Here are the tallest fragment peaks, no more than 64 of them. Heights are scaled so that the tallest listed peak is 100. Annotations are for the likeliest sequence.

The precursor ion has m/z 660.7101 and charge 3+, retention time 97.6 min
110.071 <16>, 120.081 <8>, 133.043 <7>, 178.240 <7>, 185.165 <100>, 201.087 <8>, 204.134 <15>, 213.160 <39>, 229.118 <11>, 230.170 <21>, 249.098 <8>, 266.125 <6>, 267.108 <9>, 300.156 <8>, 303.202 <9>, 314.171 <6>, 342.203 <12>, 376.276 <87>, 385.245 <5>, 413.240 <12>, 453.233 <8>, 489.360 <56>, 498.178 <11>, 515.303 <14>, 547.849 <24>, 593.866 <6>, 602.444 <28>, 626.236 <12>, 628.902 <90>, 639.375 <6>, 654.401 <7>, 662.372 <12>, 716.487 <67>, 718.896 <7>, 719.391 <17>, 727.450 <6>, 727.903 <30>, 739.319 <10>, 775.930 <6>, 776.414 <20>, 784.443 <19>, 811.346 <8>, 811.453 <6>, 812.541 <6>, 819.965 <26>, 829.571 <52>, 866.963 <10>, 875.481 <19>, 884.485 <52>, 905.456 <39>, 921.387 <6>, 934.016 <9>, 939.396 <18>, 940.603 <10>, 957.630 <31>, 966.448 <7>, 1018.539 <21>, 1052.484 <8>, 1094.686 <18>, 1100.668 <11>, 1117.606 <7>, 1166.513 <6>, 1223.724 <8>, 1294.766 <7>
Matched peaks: y1 +K(tmt) (376.276) | y2 +I (489.360) | y3 +L (602.444) | y4 +N (716.487) | y5 +I (829.571) | y6 +Q (957.630) | y7 +H (1094.686) | y7(2+) (547.849) | y8 +E (1223.724) | y9 +A (1294.766) | y10(2+) +C(cam) (727.903) | y11(2+) +L (784.443) | y12(2+) +A (819.965) | y13(2+) +E (884.485) | y14(2+) +V (934.016) | b2 +LV (213.160) | b3 +E (342.203) | b4 +A (413.240) | y5-NH3 (812.541) | y6-NH3 (940.603) | y9-NH3(2+) (639.375) | y10-H2O(2+) (718.896) | y10-NH3(2+) (719.391) | y11-NH3(2+) (775.930) | y12-NH3(2+) (811.453) | y13-H2O(2+) (875.481) | a2 (185.165) | a4 (385.245) | int. EA (201.087) | int. VE (229.118) | int. EH-H2O (249.098) | int. HQ (266.125) | int. EH (267.108) | int. VEA (300.156) | int. EAL (314.171) | int. C(cam)AEH (498.178) | immonium H (110.071) | immonium C(cam) (133.043) | cleaved tag (230.170)
Proposed peptide: LVEALC(cam)AEHQINLIK(tmt) (99%)
Molecular formula: C85[13C]4H151N22[15N]O25S
Error: +0.4 ppm
Explained intensity: 70%
Backbone bonds with an ion: 14 of 14
Residues whose order the peaks leave open: none

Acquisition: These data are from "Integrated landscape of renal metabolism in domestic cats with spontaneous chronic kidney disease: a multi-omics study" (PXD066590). The origin of the sample is Felis catus. Conditions of this sample: material: kidney medulla. Enzyme: trypsin. Source instrument: Orbitrap Fusion Lumos.